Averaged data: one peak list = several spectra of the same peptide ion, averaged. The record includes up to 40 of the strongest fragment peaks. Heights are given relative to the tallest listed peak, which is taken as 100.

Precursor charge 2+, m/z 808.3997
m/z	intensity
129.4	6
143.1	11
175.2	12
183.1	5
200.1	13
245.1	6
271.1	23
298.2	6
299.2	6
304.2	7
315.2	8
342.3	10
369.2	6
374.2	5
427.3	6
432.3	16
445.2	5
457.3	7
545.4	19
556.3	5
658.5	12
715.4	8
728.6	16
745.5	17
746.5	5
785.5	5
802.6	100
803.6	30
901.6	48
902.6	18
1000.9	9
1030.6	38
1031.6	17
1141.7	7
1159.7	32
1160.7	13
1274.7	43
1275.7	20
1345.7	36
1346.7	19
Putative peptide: AAQADEEVGSLLQER (0.99)
Modifications: none | Elemental formula: C66H110N20O27 | Share of listed intensity explained: 87% | Backbone bonds with an ion: 13 of 14
Matched peaks: {"b2+": 143.1, "y1+": 175.2, "b3+": 271.1, "y2+": 304.2, "b4+": 342.3, "y3+": 432.3, "b5+": 457.3, "y4+": 545.4, "y5+": 658.5, "b7+": 715.4, "y13-H2O++ or y6-NH3+": 728.6, "y6+": 745.5, "y6+ isotope": 746.5, "y7-NH3+": 785.5, "y7+": 802.6, "y7+ isotope": 803.6, "y8+": 901.6, "y8+ isotope": 902.6, "y9+": 1030.6, "y9+ isotope": 1031.6, "y10-H2O+": 1141.7, "y10+": 1159.7, "y10+ isotope": 1160.7, "y11+": 1274.7, "y11+ isotope": 1275.7, "y12+": 1345.7, "y12+ isotope": 1346.7}

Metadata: The analysed material came from Zea mays. These are HCD spectra. Fragment tolerance: 0.5 m/z.